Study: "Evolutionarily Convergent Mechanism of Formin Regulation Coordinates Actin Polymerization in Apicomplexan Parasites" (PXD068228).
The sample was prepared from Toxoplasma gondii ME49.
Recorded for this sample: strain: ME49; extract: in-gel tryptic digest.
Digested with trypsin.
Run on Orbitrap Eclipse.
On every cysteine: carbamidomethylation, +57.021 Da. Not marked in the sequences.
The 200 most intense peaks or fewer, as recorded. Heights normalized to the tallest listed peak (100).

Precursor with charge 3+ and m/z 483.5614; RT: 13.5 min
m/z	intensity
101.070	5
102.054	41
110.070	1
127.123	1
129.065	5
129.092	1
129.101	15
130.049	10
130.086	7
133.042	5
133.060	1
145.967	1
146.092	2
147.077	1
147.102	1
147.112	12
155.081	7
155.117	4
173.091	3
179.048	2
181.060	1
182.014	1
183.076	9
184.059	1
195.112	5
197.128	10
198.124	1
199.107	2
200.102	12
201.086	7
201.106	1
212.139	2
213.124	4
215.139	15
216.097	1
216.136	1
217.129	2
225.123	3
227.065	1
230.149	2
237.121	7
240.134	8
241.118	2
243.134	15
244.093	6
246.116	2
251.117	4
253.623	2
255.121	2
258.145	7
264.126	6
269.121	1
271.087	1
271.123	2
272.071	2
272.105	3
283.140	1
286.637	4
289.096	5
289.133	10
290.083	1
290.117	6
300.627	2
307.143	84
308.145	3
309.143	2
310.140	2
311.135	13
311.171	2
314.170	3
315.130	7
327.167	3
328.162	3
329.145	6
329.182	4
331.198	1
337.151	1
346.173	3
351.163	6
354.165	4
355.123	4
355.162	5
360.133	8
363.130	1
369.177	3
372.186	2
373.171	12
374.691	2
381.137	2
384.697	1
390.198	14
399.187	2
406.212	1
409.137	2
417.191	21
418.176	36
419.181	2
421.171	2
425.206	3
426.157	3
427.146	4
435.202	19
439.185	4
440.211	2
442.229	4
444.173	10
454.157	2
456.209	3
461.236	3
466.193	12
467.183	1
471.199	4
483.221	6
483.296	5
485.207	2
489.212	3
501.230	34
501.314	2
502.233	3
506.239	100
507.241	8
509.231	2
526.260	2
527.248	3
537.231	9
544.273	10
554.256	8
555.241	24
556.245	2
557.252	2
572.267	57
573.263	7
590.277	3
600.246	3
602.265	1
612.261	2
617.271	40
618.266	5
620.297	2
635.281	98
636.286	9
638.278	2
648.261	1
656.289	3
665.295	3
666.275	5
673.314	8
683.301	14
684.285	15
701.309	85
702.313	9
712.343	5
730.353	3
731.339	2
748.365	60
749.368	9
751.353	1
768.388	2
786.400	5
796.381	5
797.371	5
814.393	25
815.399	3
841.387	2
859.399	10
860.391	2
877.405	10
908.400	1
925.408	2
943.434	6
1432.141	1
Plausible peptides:
1) KEDQAELEAQCK (high)
Modified residues: only the fixed ones | Elemental formula: C58H97N17O24S | Monoisotopic mass: 1447.6613 Da | Intensity explained: 79% | Protein's organism: Toxoplasma gondii | Neutral mass: 1447.662 Da
Labelled peaks:
* 101.070 = Q immonium
* 102.054 = E immonium
* 129.101 = y1-H2O
* 130.086 = y1-NH3
* 133.042 = C(cam) immonium
* 147.112 = y1
* 173.091 = int(AE-CO)
* 183.076 = int(AE-H2O)
* 200.102 = int(QA)
* 201.086 = int(AE)
* 201.106 = int(QA) 13C
* 215.139 = int(EL-CO)
* 216.097 = int(DQ-CO)
* 225.123 = int(EL-H2O)
* 230.149 = a2
* 240.134 = b2-H2O
* 241.118 = b2-NH3
* 243.134 = int(EL)
* 244.093 = int(DQ)
* 251.117 = b4²⁺
* 253.623 = y4²⁺
* 258.145 = b2
* 286.637 = b5²⁺
* 289.096 = int(QC)
* 289.133 = y2-H2O
* 290.117 = y2-NH3
* 307.143 = y2
* 308.145 = y2 13C
* 309.143 = y5-H2O²⁺
* 311.135 = int(QAE-H2O)
* 314.170 = int(AEL)
* 315.130 = int(DQA)
* 329.145 = int(QAE)
* 355.162 = b3-H2O
* 360.133 = int(AQC)
* 373.171 = b3
* 399.187 = b7-NH3²⁺
* 417.191 = y3-H2O
* 418.176 = y3-NH3
* 419.181 = y3-NH3 13C
* 435.202 = y3
* 442.229 = int(QAEL)
* 444.173 = int(EDQA)
* 489.212 = y4-NH3
* 501.230 = b4
* 502.233 = b4 13C
* 506.239 = y4
* 507.241 = y4 13C
* 544.273 = a5
* 554.256 = b5-H2O
* 555.241 = b5-NH3
* 556.245 = b5-NH3 13C
* 572.267 = b5
* 617.271 = y5-H2O
* 635.281 = y5
* 636.286 = y5 13C
* 673.314 = a6
* 683.301 = b6-H2O
* 684.285 = b6-NH3
* 701.309 = b6
* 702.313 = b6 13C
* 730.353 = y6-H2O
* 731.339 = y6-NH3
* 748.365 = y6
* 749.368 = y6 13C
* 786.400 = a7
* 796.381 = b7-H2O
* 797.371 = b7-NH3
* 814.393 = b7
* 815.399 = b7 13C
* 859.399 = y7-H2O
* 877.405 = y7
* 943.434 = b8